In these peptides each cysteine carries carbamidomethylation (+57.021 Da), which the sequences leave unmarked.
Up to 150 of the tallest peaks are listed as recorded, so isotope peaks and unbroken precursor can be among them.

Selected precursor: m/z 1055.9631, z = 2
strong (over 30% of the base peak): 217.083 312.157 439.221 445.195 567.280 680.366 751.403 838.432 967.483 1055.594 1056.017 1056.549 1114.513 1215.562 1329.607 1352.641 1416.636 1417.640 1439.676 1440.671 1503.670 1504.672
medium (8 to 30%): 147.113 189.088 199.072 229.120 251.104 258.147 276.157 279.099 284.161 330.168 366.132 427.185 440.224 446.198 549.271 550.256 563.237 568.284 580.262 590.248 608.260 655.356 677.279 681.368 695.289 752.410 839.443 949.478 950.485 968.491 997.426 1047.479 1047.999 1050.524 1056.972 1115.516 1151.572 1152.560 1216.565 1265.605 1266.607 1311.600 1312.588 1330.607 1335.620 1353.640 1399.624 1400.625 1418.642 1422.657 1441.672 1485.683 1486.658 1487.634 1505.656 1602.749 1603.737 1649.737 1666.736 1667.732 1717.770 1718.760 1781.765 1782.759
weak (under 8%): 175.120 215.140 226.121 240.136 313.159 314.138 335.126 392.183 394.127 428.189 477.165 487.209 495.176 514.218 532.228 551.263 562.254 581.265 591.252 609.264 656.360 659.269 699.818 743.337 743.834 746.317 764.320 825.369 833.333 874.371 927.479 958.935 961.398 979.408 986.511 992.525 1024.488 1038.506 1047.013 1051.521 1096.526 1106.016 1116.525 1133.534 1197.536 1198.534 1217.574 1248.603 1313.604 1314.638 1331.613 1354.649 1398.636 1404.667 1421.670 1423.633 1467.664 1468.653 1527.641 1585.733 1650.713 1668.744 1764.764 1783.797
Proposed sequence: DTLDYSSNTM[Oxidation]ESALQYEK, high, 99%
Mods: oxidation on M10; Molecular formula: C88H135N21O37S; Calculated monoisotopic mass: 2109.9048 Da; Precursor error: +3.2 ppm; Share of listed intensity explained: 72%; Cleavages seen: 16 of 17; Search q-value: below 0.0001; Protein match: Cysteine--tRNA ligase, cytoplasmic (CARS1, P49589); Organism: Homo sapiens
Marked peaks: 147.113 y1, 276.157 y2, 439.221 y3, 567.280 y4, 680.366 y5, 751.403 y6, 838.432 y7, 967.483 y8, 1114.513 y9, 1215.562 y10, 1329.607 y11, 1416.636 y12, 1503.670 y13, 1666.736 y14, 1781.765 y15, 217.083 b2, 330.168 b3, 445.195 b4, 608.260 b5, 695.289 b6, 258.147 y2-H2O, 549.271 y4-H2O, 550.256 y4-NH3, 1198.534 y10-NH3, 1265.605 y11-CH4SO, 1311.600 y11-H2O, 1312.588 y11-NH3, 1352.641 y12-CH4SO, 1398.636 y12-H2O, 1399.624 y12-NH3, 699.818 y12-H2O²⁺, 1439.676 y13-CH4SO, 743.337 y13-H2O²⁺, 1717.770 y15-CH4SO, 199.072 b2-H2O, 312.157 b3-H2O, 427.185 b4-H2O, 590.248 b5-H2O, 677.279 b6-H2O, 764.320 b7-H2O, 979.408 b9-H2O, 189.088 a2, 580.262 a5, 215.140 int(TL), 229.120 int(LD), 251.104 int(YS), 279.099 int(DY), 366.132 int(DYS), 392.183 int(LDY), 313.159 b3-H2O isotope, 428.189 b4-H2O isotope, 440.224 y3 isotope, 446.198 b4 isotope, 551.263 y4-NH3 isotope, 568.284 y4 isotope, 581.265 a5 isotope, 591.252 b5-H2O isotope, 609.264 b5 isotope, 681.368 y5 isotope, 743.834 y13-H2O²⁺ isotope, 752.410 y6 isotope, 839.443 y7 isotope, 968.491 y8 isotope, 1115.516 y9 isotope, 1116.525 y9 2nd isotope, 1216.565 y10 isotope, 1217.574 y10 2nd isotope, 1266.607 y11-CH4SO isotope, 1330.607 y11 isotope, 1331.613 y11 2nd isotope, 1353.640 y12-CH4SO isotope, 1354.649 y12-CH4SO 2nd isotope, 1400.625 y12-NH3 isotope, 1417.640 y12 isotope, 1418.642 y12 2nd isotope, 1440.671 y13-CH4SO isotope, 1441.672 y13-CH4SO 2nd isotope, 1504.672 y13 isotope, 1667.732 y14 isotope, 1668.744 y14 2nd isotope, 1718.760 y15-CH4SO isotope, 1782.759 y15 isotope

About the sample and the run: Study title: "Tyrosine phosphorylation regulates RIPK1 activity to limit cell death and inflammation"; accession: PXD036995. The origin of the sample is Homo sapiens. Recorded for this sample: strain: HEK293T; material: cells; genotype: overexpression of Flag-tagged human RIPK1; treatment: anti-Flag pull-down of Flag-RIPK1; extract: anti-Flag immunoprecipitate, in-gel tryptic digest. Protein cleavage by trypsin. Acquisition: HCD on Orbitrap Fusion.